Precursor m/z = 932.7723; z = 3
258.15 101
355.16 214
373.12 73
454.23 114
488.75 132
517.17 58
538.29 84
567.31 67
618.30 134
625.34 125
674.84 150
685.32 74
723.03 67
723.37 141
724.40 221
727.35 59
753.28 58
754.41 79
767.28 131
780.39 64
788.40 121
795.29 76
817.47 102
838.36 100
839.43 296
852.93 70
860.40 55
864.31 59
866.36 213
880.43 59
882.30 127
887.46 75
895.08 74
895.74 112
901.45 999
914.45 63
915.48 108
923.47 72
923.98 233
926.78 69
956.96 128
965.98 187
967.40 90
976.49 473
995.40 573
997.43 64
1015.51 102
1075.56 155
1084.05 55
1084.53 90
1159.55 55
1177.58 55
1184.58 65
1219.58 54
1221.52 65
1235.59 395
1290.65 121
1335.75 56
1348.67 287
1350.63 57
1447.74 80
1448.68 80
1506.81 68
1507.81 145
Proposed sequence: ISMFC(triox)HVEPEQVIC(cam)VHDVSSIYR
Estimated probability: 85%
Could also be: none of these (15%)
Modifications: trioxidation on C5 and carbamidomethylation on C14
Calculated monoisotopic mass: 2795.2717 Da
Error: +8.3 ppm
Share of listed intensity explained: 66%
Backbone bonds with an ion: 15 of 22
Stretches of unproven order: I1-F4, S19-R23
Assignments: 625.34 y5 | 724.40 y6 | 839.43 y7 | 976.49 y8 | 488.75 y8++ | 1075.56 y9 | 1235.59 y10 | 618.30 y10++ | 1348.67 y11 | 674.84 y11++ | 1447.74 y12 | 788.40 y13++ | 852.93 y14++ | 901.45 y15++ | 965.98 y16++ | 1015.51 y17++ | 1084.05 y18++ | 1159.55 y19++ | 767.28 b6 | 866.36 b7 | 995.40 b8 | 956.96 y16-H2O++ | 838.36 a7 | 967.40 a8 | 926.78 precursor-H2O+++ | 355.16 PEQ internal | 454.23 PEQV internal | 517.17 C(triox)HVE internal | 567.31 PEQVI internal

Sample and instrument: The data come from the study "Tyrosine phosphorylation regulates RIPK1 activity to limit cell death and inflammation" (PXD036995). The sample comes from Homo sapiens. Experimental condition: strain: HEK293T; material: cells; genotype: overexpression of Flag-tagged human RIPK1; treatment: anti-Flag pull-down of Flag-RIPK1; extract: anti-Flag immunoprecipitate, in-gel tryptic digest. Proteins were cut into peptides with trypsin. Precursors were fragmented using HCD; instrument: Orbitrap Fusion.